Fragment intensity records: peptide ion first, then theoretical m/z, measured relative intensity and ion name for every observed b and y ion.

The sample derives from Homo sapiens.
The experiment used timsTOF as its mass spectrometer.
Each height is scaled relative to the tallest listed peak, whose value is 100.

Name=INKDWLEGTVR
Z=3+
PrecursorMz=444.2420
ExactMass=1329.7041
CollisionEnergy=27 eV
"m/z (Th)","intensity","label"
"356.229","23","b(3)"
"375.235","38","y(3)"
"432.257","94","y(4)"
"471.256","26","b(4)"
"529.269","24","b(9)++"
"552.296","48","y(9)++"
"561.299","100","y(5)"
"609.317","82","y(10)++"
"657.336","38","b(5)"
"674.383","17","y(6)"
"770.420","18","b(6)"
"860.462","26","y(7)"
"975.489","30","y(8)"

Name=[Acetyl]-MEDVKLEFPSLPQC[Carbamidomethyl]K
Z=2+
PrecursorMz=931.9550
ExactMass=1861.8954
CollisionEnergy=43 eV
"m/z (Th)","intensity","label"
"303.101","92","b(2)"
"307.143","43","y(2)"
"517.196","100","b(4)"
"532.255","71","y(4)"
"645.291","59","b(5)"
"758.375","75","b(6)"
"829.424","46","y(7)"
"887.418","53","b(7)"
"976.492","34","y(8)"
"1034.486","94","b(8)"
"1105.535","44","y(9)"
"1218.619","94","y(10)"
"1331.655","35","b(11)"
"1346.714","32","y(11)"

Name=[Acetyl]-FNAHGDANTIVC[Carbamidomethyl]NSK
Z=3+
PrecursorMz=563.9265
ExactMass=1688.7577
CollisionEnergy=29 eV
"m/z (Th)","intensity","label"
"348.188","31","y(3)"
"435.180","72","b(8)++"
"485.704","100","b(9)++"
"508.218","35","y(4)"
"512.225","12","b(4)"
"607.287","85","y(5)"
"684.274","51","b(6)"
"720.371","42","y(6)"
"755.311","32","b(7)"
"821.419","29","y(7)"
"869.354","29","b(8)"
"970.401","16","b(9)"
"1083.485","28","b(10)"

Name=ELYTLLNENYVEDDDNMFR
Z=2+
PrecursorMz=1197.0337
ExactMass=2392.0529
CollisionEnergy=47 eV
"m/z (Th)","intensity","label"
"406.197","92","b(3)"
"507.245","48","b(4)"
"567.271","80","y(4)"
"620.329","80","b(5)"
"682.298","100","y(5)"
"733.413","72","b(6)"
"797.325","50","y(6)"
"847.456","91","b(7)"
"912.352","38","y(7)"
"976.499","41","b(8)"
"1041.394","20","y(8)"
"1090.542","85","b(9)"
"1140.463","21","y(9)"
"1253.605","36","b(10)"
"1303.526","57","y(10)"
"1352.673","38","b(11)"
"1417.569","30","y(11)"
"1546.611","24","y(12)"

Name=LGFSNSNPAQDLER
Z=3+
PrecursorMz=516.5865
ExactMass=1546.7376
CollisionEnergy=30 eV
"m/z (Th)","intensity","label"
"405.213","30","b(4)"
"414.714","64","y(7)++"
"417.246","61","y(3)"
"515.252","31","y(9)++"
"606.288","27","b(6)"
"660.331","25","y(5)"
"689.323","39","y(12)++"
"717.834","68","y(13)++"
"731.368","42","y(6)"
"942.464","100","y(8)"

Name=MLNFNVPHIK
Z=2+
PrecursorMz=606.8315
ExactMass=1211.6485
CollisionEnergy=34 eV
"m/z (Th)","intensity","label"
"245.132","47","b(2)"
"359.175","37","b(3)"
"397.256","14","y(3)"
"494.309","100","y(4)"
"506.243","13","b(4)"
"593.377","52","y(5)"
"620.286","27","b(5)"
"707.420","80","y(6)"
"719.354","12","b(6)"
"854.488","56","y(7)"
"953.466","19","b(8)"
"968.531","25","y(8)"
"1066.550","21","b(9)"
"1081.615","19","y(9)"

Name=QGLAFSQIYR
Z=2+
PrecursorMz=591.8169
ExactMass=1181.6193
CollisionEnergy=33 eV
"m/z (Th)","intensity","label"
"451.266","51","y(3)"
"517.277","100","b(5)"
"579.325","67","y(4)"
"666.357","34","y(5)"
"813.425","89","y(6)"
"884.462","64","y(7)"
"997.547","46","y(8)"
"1054.568","17","y(9)"

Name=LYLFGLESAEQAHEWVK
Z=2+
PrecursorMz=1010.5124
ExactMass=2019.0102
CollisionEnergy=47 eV
"m/z (Th)","intensity","label"
"246.181","25","y(2)"
"277.155","43","b(2)"
"390.239","100","b(3)"
"432.261","48","y(3)"
"537.307","38","b(4)"
"561.303","59","y(4)"
"594.329","44","b(5)"
"698.362","65","y(5)"
"707.413","61","b(6)"
"769.399","46","y(6)"
"836.455","50","b(7)"
"994.524","21","b(9)"
"1026.500","44","y(8)"
"1123.567","31","b(10)"
"1184.569","24","y(10)"
"1313.612","35","y(11)"
"1426.696","53","y(12)"
"1483.718","51","y(13)"
"1630.786","40","y(14)"